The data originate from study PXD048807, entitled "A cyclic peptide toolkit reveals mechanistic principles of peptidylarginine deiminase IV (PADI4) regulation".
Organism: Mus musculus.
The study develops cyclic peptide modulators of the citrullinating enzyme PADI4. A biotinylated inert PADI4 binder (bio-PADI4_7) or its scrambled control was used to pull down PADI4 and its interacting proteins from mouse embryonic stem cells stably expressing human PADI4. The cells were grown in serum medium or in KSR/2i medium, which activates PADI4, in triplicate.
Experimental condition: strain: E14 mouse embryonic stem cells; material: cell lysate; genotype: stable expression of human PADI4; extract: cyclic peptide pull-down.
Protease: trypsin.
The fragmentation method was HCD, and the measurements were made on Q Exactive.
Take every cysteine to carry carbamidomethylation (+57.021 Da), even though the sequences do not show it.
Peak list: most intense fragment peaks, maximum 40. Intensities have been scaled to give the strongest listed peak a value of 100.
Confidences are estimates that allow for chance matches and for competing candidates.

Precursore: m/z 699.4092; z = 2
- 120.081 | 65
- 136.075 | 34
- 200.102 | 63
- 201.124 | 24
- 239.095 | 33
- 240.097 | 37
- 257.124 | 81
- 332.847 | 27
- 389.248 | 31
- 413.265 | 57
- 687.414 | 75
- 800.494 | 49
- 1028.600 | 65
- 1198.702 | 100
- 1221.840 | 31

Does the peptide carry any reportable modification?
No reportable modification.

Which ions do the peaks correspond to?
389.248 y3, 687.414 y6, 800.494 y7, 1028.600 y9, 1198.702 y11, 200.102 b2, 257.124 b3, 240.097 b3-NH3

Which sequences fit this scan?
AQGLDLLQAVLTR - confident